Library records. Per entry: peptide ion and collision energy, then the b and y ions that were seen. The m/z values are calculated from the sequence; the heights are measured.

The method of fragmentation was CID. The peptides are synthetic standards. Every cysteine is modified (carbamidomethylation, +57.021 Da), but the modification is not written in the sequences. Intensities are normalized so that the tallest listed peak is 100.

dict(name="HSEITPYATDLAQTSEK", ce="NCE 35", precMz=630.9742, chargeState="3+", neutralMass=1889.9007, data=[(182.10, 1, "y3^2+"), (225.10, 1, "b2"), (234.12, 1, "b4^2+"), (276.16, 22, "y2"), (284.64, 2, "b5^2+"), (332.17, 3, "y6^2+"), (333.17, 7, "b6^2+"), (354.14, 2, "b3"), (363.19, 21, "y3"), (388.71, 5, "y7^2+"), (414.70, 8, "b7^2+"), (446.22, 8, "y8^2+"), (450.22, 46, "b8^2+"), (464.24, 35, "y4"), (467.22, 11, "b4"), (496.75, 22, "y9^2+"), (500.74, 34, "b9^2+"), (532.27, 12, "y10^2+"), (558.25, 36, "b10^2+"), (568.27, 47, "b5"), (592.29, 57, "y5"), (613.80, 45, "y11^2+"), (614.80, 100, "b11^2+"), (650.31, 75, "b12^2+"), (662.33, 13, "y12^2+"), (663.33, 81, "y6"), (665.33, 6, "b6"), (714.34, 34, "b13^2+"), (764.87, 54, "b14^2+"), (769.39, 2, "y14^2+"), (776.41, 35, "y7"), (828.39, 25, "b7"), (833.91, 3, "y15^2+"), (877.43, 2, "y16^2+"), (891.44, 17, "y8"), (899.43, 21, "b8"), (992.49, 12, "y9"), (1000.47, 7, "b9"), (1063.53, 3, "y10"), (1115.50, 26, "b10"), (1226.59, 1, "y11"), (1228.58, 1, "b11"), (1299.62, 1, "b12"), (1323.64, 1, "y12"), (1427.68, 1, "b13")])

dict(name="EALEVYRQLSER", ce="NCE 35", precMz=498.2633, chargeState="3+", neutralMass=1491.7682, data=[(175.12, 1, "y1"), (196.10, 1, "y3^2+"), (201.09, 1, "b2"), (252.64, 2, "y4^2+"), (304.16, 7, "y2"), (314.17, 1, "b3"), (316.67, 2, "y5^2+"), (391.19, 78, "y3"), (394.72, 34, "y6^2+"), (431.23, 3, "b7^2+"), (443.21, 1, "b4"), (476.25, 2, "y7^2+"), (495.26, 1, "b8^2+"), (504.28, 12, "y4"), (525.79, 100, "y8^2+"), (551.80, 1, "b9^2+"), (590.31, 70, "y9^2+"), (632.34, 15, "y5"), (646.85, 10, "y10^2+"), (659.84, 1, "b11^2+"), (682.37, 1, "y11^2+"), (705.35, 1, "b6"), (861.45, 1, "b7"), (989.51, 1, "b8"), (1102.59, 1, "b9")])

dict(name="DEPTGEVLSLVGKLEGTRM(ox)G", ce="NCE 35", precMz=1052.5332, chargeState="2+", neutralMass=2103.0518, data=[(342.13, 1, "b3"), (379.18, 3, "y3"), (443.18, 1, "b4"), (480.22, 2, "y4"), (500.20, 2, "b5"), (532.28, 1, "y10^2+"), (537.24, 20, "y5"), (629.24, 6, "b6"), (632.34, 1, "y12^2+"), (663.35, 1, "b13^2+"), (666.29, 17, "y6"), (688.88, 3, "y13^2+"), (728.31, 9, "b7"), (738.42, 7, "y14^2+"), (779.37, 22, "y7"), (784.41, 1, "b15^2+"), (802.94, 2, "y15^2+"), (831.45, 7, "y16^2+"), (841.39, 11, "b8"), (863.45, 2, "b17^2+"), (881.97, 3, "y17^2+"), (907.47, 11, "y8"), (928.43, 6, "b9"), (930.50, 97, "y18^2+"), (941.50, 17, "b18^2+"), (964.49, 70, "y9"), (995.02, 100, "y19^2+"), (1015.02, 9, "b19^2+"), (1041.51, 4, "b10"), (1063.56, 21, "y10"), (1140.58, 17, "b11"), (1176.64, 17, "y11"), (1197.60, 4, "b12"), (1263.67, 41, "y12"), (1325.69, 2, "b13"), (1376.76, 28, "y13"), (1438.78, 11, "b14"), (1475.83, 11, "y14"), (1567.82, 16, "b15"), (1604.87, 1, "y15"), (1624.84, 1, "b16"), (1661.89, 3, "y16"), (1725.89, 1, "b17"), (1762.94, 1, "y17"), (1859.99, 1, "y18"), (1881.99, 1, "b18")])

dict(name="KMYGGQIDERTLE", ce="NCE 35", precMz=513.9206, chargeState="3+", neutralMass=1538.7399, data=[(148.06, 3, "y1"), (212.11, 1, "b3^2+"), (260.14, 1, "b2"), (261.14, 3, "y2"), (269.13, 1, "b5^2+"), (324.17, 1, "y5^2+"), (333.16, 3, "b6^2+"), (362.19, 1, "y3"), (381.69, 8, "y6^2+"), (389.70, 10, "b7^2+"), (423.21, 2, "b3"), (438.23, 9, "y7^2+"), (447.21, 7, "b8^2+"), (480.23, 1, "b4"), (502.26, 6, "y8^2+"), (518.29, 1, "y4"), (530.77, 1, "y9^2+"), (537.25, 1, "b5"), (559.28, 1, "y10^2+"), (589.78, 3, "b10^2+"), (640.31, 10, "b11^2+"), (640.81, 6, "y11^2+"), (647.34, 7, "y5"), (665.31, 16, "b6"), (696.85, 100, "b12^2+"), (706.33, 2, "y12^2+"), (762.36, 20, "y6"), (778.39, 4, "b7"), (875.45, 3, "y7"), (893.42, 1, "b8"), (1022.46, 1, "b9"), (1279.61, 1, "b11")])

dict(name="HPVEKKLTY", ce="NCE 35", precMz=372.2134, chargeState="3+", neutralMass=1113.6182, data=[(118.06, 1, "b2^2+"), (182.08, 27, "y1"), (232.12, 1, "b4^2+"), (235.12, 11, "b2"), (283.13, 5, "y2"), (326.71, 35, "y5^2+"), (334.19, 10, "b3"), (360.21, 14, "b6^2+"), (391.23, 5, "y6^2+"), (396.21, 1, "y3"), (416.76, 10, "b7^2+"), (440.76, 6, "y7^2+"), (463.23, 20, "b4"), (467.28, 57, "b8^2+"), (489.29, 100, "y8^2+"), (524.31, 8, "y4"), (591.32, 1, "b5"), (652.40, 3, "y5"), (719.42, 1, "b6"), (781.45, 5, "y6"), (880.51, 1, "y7")])

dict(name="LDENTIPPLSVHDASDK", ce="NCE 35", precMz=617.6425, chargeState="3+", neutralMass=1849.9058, data=[(175.09, 1, "y3^2+"), (210.61, 1, "y4^2+"), (229.12, 3, "b2"), (262.14, 1, "y2"), (268.12, 1, "y5^2+"), (336.65, 1, "y6^2+"), (349.17, 1, "y3"), (358.16, 2, "b3"), (386.19, 1, "y7^2+"), (420.21, 1, "y4"), (429.70, 1, "y8^2+"), (472.20, 2, "b4"), (486.24, 1, "y9^2+"), (535.24, 5, "y5"), (573.25, 4, "b5"), (583.30, 100, "y11^2+"), (639.84, 19, "y12^2+"), (672.29, 1, "y6"), (686.34, 9, "b6"), (690.36, 7, "y13^2+"), (716.36, 1, "b13^2+"), (747.38, 9, "y14^2+"), (751.88, 1, "b14^2+"), (771.36, 1, "y7"), (783.39, 1, "b7"), (795.39, 1, "b15^2+"), (811.90, 11, "y15^2+"), (852.91, 1, "b16^2+"), (858.40, 1, "y8"), (880.44, 1, "b8"), (971.48, 1, "y9"), (993.53, 1, "b9"), (1068.53, 1, "y10"), (1080.56, 1, "b10"), (1165.58, 3, "y11"), (1179.63, 1, "b11")])

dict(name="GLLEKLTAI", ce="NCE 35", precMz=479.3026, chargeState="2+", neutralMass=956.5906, data=[(171.11, 17, "b2"), (203.14, 20, "y2"), (271.17, 1, "b5^2+"), (284.20, 18, "b3"), (304.19, 8, "y3"), (337.71, 1, "y6^2+"), (378.24, 1, "b7^2+"), (394.25, 100, "y7^2+"), (413.24, 28, "b4"), (413.76, 28, "b8^2+"), (417.27, 6, "y4"), (450.79, 3, "y8^2+"), (541.33, 5, "b5"), (545.37, 22, "y5"), (654.42, 16, "b6"), (674.41, 55, "y6"), (755.47, 40, "b7"), (787.49, 66, "y7"), (826.50, 60, "b8"), (900.58, 1, "y8")])

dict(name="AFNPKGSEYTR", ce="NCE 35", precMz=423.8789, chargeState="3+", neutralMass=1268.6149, data=[(175.12, 1, "y1"), (219.11, 10, "b2"), (220.12, 1, "y3^2+"), (276.17, 1, "y2"), (279.66, 1, "b5^2+"), (284.64, 1, "y4^2+"), (308.17, 1, "b6^2+"), (328.16, 1, "y5^2+"), (333.16, 3, "b3"), (356.67, 1, "y6^2+"), (416.20, 1, "b8^2+"), (420.71, 1, "y7^2+"), (430.21, 1, "b4"), (439.23, 2, "y3"), (469.24, 21, "y8^2+"), (497.74, 1, "b9^2+"), (526.26, 100, "y9^2+"), (548.26, 1, "b10^2+"), (558.30, 1, "b5"), (568.27, 1, "y4"), (599.80, 4, "y10^2+"), (615.32, 1, "b6"), (655.30, 1, "y5"), (702.36, 1, "b7"), (712.33, 1, "y6"), (831.40, 1, "b8"), (840.42, 1, "y7"), (994.46, 1, "b9")])

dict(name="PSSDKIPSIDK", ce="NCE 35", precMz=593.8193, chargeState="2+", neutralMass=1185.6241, data=[(185.09, 5, "b2"), (258.13, 1, "b5^2+"), (262.14, 13, "y2"), (272.12, 4, "b3"), (280.16, 2, "y5^2+"), (336.70, 1, "y6^2+"), (363.20, 1, "b7^2+"), (375.22, 8, "y3"), (387.15, 27, "b4"), (400.75, 5, "y7^2+"), (458.26, 2, "y8^2+"), (462.26, 6, "y4"), (463.25, 4, "b9^2+"), (501.78, 25, "y9^2+"), (515.25, 21, "b5"), (520.77, 15, "b10^2+"), (545.29, 29, "y10^2+"), (559.31, 100, "y5"), (628.33, 43, "b6"), (672.39, 32, "y6"), (725.38, 2, "b7"), (800.49, 31, "y7"), (812.41, 4, "b8"), (915.51, 12, "y8"), (925.50, 18, "b9"), (1002.55, 23, "y9"), (1040.53, 33, "b10"), (1089.58, 9, "y10")])

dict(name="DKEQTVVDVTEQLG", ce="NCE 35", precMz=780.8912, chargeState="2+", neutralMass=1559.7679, data=[(244.13, 1, "b2"), (317.18, 7, "y3"), (373.17, 2, "b3"), (446.22, 4, "y4"), (458.22, 2, "b8^2+"), (501.23, 6, "b4"), (547.27, 25, "y5"), (558.28, 2, "b10^2+"), (602.28, 9, "b5"), (622.80, 3, "b11^2+"), (646.34, 9, "y6"), (686.83, 45, "b12^2+"), (701.35, 47, "b6"), (723.38, 5, "y13^2+"), (743.38, 100, "b13^2+"), (761.37, 39, "y7"), (800.41, 72, "b7"), (860.44, 43, "y8"), (915.44, 16, "b8"), (959.50, 9, "y9"), (1014.51, 56, "b9"), (1060.55, 6, "y10"), (1115.56, 14, "b10"), (1188.61, 2, "y11"), (1244.60, 13, "b11"), (1317.65, 3, "y12"), (1372.66, 8, "b12")])